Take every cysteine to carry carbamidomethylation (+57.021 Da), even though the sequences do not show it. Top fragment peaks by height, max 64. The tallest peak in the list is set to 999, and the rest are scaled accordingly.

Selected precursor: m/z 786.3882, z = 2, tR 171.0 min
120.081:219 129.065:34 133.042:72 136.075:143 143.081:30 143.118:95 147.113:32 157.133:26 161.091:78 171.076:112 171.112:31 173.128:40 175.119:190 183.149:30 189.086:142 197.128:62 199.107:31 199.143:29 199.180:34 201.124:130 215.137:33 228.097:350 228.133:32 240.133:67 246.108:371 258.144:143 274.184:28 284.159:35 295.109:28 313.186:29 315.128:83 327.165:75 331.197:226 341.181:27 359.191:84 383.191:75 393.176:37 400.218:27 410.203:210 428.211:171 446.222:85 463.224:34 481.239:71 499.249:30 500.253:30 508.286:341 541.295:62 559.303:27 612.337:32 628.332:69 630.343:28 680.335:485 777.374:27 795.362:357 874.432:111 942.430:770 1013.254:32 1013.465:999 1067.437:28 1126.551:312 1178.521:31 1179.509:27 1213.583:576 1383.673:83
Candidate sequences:
#1 TSGLSLAFDGDSFVR 0.99
Mods: none
Chemical formula: C69H106N18O24
Mass error: -0.6 ppm
Backbone bonds with an ion: 11 of 14
Protein: IgGFc-binding protein (FCGBP, Q9Y6R7)
Species: Homo sapiens
Observed mass: 1570.762 Da
Residues the ladder does not order: T1-S2, G10-D11, S12-F13
Peak assignments: 1013.465 [y9], 942.430 [y8], 1213.583 [y11], 680.335 [y6], 246.108 [b3], 795.362 [y7], 228.097 [b3-H2O], 508.286 [y4], 1126.551 [y10], 331.197 [a4], 120.081 [F immonium], 175.119 [y1], 428.211 [b5-H2O], 258.144 [internal SGL], 189.086 [b2], 201.124 [internal LS], 171.076 [b2-H2O], 874.432 [b9-H2O], 143.118 [internal GL-CO], 446.222 [b5], 359.191 [b4], 161.091 [a2], 240.133 [internal SGL-H2O], 541.295 [b6-H2O], 173.128 [internal LS-CO], 612.337 [b7-H2O], 171.112 [internal GL], 274.184 [y2], 630.343 [b7], 559.303 [b6], 341.181 [b4-H2O], 777.374 [precursor-H2O++]

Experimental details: The material is from Homo sapiens. Sample conditions: material: colorectal tissue, microdissected cells (FFPE); clinical group: normal mucosa. How were the ions fragmented? By HCD.